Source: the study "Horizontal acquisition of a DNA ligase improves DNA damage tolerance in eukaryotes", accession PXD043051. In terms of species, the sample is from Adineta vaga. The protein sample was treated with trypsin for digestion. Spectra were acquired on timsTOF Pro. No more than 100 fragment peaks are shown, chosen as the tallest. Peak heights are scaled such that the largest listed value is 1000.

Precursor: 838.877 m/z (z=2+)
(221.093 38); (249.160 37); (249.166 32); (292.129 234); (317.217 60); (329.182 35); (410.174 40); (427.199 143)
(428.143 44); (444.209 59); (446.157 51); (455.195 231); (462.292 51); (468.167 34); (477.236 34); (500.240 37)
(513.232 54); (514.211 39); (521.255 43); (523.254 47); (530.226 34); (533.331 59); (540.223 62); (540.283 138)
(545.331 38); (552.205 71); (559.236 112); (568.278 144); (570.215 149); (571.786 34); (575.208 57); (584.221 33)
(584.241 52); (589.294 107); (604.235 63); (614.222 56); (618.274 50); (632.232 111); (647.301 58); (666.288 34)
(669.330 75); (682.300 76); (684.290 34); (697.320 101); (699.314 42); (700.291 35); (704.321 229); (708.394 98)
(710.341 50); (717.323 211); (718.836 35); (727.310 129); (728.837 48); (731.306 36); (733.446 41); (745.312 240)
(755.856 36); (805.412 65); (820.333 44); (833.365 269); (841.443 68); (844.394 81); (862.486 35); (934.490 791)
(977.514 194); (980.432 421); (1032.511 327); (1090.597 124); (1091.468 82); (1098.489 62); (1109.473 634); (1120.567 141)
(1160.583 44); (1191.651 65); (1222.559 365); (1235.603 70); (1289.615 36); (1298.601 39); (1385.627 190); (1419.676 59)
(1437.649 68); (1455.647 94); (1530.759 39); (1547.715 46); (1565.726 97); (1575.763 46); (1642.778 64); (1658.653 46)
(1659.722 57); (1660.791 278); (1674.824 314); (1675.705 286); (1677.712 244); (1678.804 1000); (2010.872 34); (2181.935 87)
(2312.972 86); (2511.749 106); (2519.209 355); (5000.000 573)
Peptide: GYAYIEFEDEDVAR (almost certain)
PTMs: none
Calculated monoisotopic mass: 1675.7366 Da
Bonds covered: 8 of 13
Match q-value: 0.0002
Measured neutral mass: 1675.739 Da
Explained peaks:
- 221.093: b2
- 292.129: b3
- 427.199: a4
- 455.195: b4
- 477.236: internal AYIE
- 540.283: a5
- 568.278: b5
- 589.294: y5
- 669.330: a6
- 697.320: b6
- 704.321: y6
- 728.837: y12^2
- 833.365: y7
- 844.394: b7
- 980.432: y8
- 1091.468: y9-18
- 1109.473: y9
- 1222.559: y10
- 1385.627: y11